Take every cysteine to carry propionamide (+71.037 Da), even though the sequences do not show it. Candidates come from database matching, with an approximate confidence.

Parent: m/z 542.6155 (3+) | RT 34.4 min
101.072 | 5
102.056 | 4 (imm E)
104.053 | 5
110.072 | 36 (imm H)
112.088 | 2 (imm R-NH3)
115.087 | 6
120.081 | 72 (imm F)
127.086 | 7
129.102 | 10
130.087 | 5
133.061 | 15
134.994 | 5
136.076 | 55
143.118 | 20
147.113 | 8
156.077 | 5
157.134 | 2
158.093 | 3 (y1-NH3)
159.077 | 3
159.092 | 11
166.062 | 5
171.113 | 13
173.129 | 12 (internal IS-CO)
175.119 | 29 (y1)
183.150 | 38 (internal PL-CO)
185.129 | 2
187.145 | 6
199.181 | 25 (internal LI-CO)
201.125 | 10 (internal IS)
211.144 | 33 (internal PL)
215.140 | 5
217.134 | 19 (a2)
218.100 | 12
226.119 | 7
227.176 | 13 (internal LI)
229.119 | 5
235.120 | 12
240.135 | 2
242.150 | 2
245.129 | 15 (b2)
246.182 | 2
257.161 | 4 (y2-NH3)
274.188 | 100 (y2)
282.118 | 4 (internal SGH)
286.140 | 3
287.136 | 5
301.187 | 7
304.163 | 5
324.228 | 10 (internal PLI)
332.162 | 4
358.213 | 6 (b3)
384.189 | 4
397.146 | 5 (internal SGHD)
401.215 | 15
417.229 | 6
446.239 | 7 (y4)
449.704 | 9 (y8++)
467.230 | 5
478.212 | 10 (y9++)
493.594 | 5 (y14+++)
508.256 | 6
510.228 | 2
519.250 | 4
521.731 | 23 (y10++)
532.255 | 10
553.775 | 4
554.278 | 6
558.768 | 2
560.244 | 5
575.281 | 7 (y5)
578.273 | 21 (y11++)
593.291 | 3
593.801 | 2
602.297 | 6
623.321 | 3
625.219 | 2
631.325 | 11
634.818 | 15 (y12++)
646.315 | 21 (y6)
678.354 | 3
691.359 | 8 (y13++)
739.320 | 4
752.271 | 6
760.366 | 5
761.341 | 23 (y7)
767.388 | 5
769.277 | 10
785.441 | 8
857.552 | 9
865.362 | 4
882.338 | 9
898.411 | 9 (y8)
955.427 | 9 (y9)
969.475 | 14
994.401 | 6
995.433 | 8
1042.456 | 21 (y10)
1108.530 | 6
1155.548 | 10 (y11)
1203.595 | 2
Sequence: FPLIISGHDAEGDVR
Conf.: 99%
Formula: C72H112N20O23 | Backbone bonds with an ion: 13 of 14 | Precursor neutral mass: 1624.825 Da | Order taken from the database: G12-D13

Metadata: Proteolysis was carried out with trypsin. Mass spectrometer used: Q Exactive.